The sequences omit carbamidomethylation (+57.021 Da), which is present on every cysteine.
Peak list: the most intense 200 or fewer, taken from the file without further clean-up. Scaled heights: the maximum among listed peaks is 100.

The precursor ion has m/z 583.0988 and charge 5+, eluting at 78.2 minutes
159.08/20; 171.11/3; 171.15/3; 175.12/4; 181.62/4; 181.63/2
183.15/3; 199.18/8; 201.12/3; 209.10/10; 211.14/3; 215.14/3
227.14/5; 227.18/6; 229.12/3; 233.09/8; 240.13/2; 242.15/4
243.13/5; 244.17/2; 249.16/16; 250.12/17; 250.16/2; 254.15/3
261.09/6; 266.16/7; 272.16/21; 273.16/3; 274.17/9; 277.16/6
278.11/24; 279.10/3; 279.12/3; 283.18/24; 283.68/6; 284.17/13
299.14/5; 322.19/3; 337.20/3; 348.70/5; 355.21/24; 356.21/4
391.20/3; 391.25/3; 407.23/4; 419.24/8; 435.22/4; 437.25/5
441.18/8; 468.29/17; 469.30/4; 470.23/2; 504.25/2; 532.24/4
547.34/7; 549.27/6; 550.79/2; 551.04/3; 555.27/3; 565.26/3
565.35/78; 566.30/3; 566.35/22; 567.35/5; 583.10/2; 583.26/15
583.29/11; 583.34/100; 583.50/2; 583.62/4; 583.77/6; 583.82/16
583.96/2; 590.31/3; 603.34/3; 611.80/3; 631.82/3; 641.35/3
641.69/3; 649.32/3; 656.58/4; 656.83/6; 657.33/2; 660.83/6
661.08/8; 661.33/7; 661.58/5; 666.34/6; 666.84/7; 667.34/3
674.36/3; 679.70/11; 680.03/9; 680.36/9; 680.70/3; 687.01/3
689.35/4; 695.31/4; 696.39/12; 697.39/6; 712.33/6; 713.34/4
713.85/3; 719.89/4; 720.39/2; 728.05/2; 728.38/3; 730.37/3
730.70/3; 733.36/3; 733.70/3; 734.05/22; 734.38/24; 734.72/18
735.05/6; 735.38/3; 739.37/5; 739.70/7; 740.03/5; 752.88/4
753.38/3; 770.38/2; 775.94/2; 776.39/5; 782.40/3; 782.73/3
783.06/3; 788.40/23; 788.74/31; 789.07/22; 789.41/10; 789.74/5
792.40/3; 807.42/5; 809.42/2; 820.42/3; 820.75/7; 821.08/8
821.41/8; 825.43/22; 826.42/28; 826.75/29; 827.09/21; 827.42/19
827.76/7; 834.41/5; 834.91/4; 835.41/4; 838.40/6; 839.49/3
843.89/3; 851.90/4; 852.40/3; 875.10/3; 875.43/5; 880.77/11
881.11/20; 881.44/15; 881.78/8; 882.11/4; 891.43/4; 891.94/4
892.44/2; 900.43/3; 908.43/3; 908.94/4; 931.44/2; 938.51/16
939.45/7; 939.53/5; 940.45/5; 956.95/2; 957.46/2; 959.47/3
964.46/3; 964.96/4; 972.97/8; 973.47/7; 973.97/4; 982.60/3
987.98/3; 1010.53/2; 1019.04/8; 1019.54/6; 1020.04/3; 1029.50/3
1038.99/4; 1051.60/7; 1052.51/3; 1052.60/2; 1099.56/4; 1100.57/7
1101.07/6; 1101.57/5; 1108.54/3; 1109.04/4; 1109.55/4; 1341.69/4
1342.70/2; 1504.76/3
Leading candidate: TGLYNYYDDEKEKLQILEMPLAHK [99%]
Modified residues: none | Chemical formula: C132H203N31O41S | Calculated mass: 2910.4473 Da | Precursor mass error: +3.5 ppm | Share of listed intensity explained: 62% | Bonds covered: 16 of 23 | Precursor neutral mass: 2910.458 Da
Annotation:
* 284.17 = y2
* 355.21 = y3
* 468.29 = y4
* 565.35 = y5
* 283.18 = y5²⁺
* 696.39 = y6
* 348.70 = y6²⁺
* 825.43 = y7
* 938.51 = y8
* 1051.60 = y9
* 839.49 = y14²⁺
* 641.35 = y16³⁺
* 1019.04 = y17²⁺
* 679.70 = y17³⁺
* 1100.57 = y18²⁺
* 734.05 = y18³⁺
* 788.40 = y19³⁺
* 826.42 = y20³⁺
* 880.77 = y21³⁺
* 159.08 = b2
* 272.16 = b3
* 435.22 = b4
* 549.27 = b5
* 712.33 = b6
* 1108.54 = b18²⁺
* 739.37 = b18³⁺
* 266.16 = y2-H2O
* 337.20 = y3-H2O
* 807.42 = y7-H2O
* 1010.53 = y17-NH3²⁺
* 254.15 = b3-H2O
* 532.24 = b5-NH3
* 695.31 = b6-NH3
* 244.17 = a3
* 407.23 = a4
* 583.10 = precursor⁵⁺
* 171.11 = GL internal
* 183.15 = PL-CO internal
* 199.18 = IL-CO internal
* 209.10 = AH internal
* 211.14 = PL internal
* 215.14 = LE-CO internal
* 227.18 = IL internal
* 242.15 = LQ internal
* 243.13 = LE internal
* 249.16 = LY-CO internal
* 250.12 = YN-CO internal
* 277.16 = LY internal
* 278.11 = YN internal
* 279.10 = YD internal
* 322.19 = LAH internal
* 391.20 = LYN internal
* 419.24 = PLAH internal
* 441.18 = YNY internal
* 250.16 = LY-CO internal M+1
* 273.16 = b3 M+1
* 279.12 = YN internal M+1
* 283.68 = y5²⁺ M+1
* 356.21 = y3 M+1
* 469.30 = y4 M+1
* 566.35 = y5 M+1
* 567.35 = y5 M+2
* 641.69 = y16³⁺ M+1
* 680.03 = y17³⁺ M+1
* 680.36 = y17³⁺ M+2
* 680.70 = y17³⁺ M+3
* 697.39 = y6 M+1
* 734.38 = y18³⁺ M+1
* 734.72 = y18³⁺ M+2
* 735.05 = y18³⁺ M+3
* 739.70 = b18³⁺ M+1
* 740.03 = b18³⁺ M+2
* 788.74 = y19³⁺ M+1
* 789.07 = y19³⁺ M+2
* 789.41 = y19³⁺ M+3
* 826.75 = y20³⁺ M+1
* 827.09 = y20³⁺ M+2
* 827.42 = y20³⁺ M+3
* 881.11 = y21³⁺ M+1
* 881.44 = y21³⁺ M+2
* 881.78 = y21³⁺ M+3
* 939.53 = y8 M+1
* 1019.54 = y17²⁺ M+1
* 1020.04 = y17²⁺ M+2
* 1052.60 = y9 M+1
* 1101.07 = y18²⁺ M+1
* 1101.57 = y18²⁺ M+2
* 1109.04 = b18²⁺ M+1
* 1109.55 = b18²⁺ M+2

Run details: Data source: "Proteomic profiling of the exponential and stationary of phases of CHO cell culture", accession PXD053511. Sample species: Cricetulus griseus. Sample conditions: strain: CHO-K1GS (non-antibody producing); material: cell pellet; medium: CD FortiCHO with 4 mM L-glutamine; treatment: cycloheximide before harvest; dose: 100 µg/ml for 5 min; time: 96 h (exponential phase). Proteins were subjected to digestion with trypsin. For these measurements the instrument was Orbitrap Eclipse and fragmentation was done by HCD.